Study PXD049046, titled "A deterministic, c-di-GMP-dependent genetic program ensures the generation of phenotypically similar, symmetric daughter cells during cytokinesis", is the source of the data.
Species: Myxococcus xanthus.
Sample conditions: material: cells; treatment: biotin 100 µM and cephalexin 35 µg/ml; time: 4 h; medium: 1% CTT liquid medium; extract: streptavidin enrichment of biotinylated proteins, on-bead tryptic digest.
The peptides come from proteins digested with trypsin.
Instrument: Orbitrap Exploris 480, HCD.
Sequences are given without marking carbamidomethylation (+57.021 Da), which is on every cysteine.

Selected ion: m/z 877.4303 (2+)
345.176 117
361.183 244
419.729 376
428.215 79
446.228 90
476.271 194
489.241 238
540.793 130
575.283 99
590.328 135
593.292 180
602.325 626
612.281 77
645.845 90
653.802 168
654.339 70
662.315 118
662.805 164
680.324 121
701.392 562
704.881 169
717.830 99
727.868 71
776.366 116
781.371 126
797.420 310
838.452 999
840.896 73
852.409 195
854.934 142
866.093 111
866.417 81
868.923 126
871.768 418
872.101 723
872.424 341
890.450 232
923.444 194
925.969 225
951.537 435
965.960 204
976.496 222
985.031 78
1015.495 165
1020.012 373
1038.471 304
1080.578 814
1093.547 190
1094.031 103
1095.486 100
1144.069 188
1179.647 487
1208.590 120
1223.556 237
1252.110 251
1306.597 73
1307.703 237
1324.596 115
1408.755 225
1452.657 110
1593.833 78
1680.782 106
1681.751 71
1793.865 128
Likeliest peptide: NGQHDASTLIWVQER
Est. probability: 60%
Precursor neutral mass: 1752.846 Da
Annotated peaks: {"y12^2+": 727.868, "b14-18^2+": 781.371, "precursor-17^2+": 868.923}
Another precursor seems to contribute: KSETFSTAADGQTQVEIHVLQGER (3+), giving b3 345.176, y3 361.183, b4 446.228, y4 489.241, b5 593.292, y5 602.325, b6 680.324, y6 701.392, y7 838.452, b8 852.409, b9 923.444, y8 951.537, b10 1038.471, y9 1080.578, y10 1179.647, b12 1223.556, y11 1307.703, b13 1324.596, y12 1408.755, b14 1452.657, y14 1593.833, b16 1680.782, b17 1793.865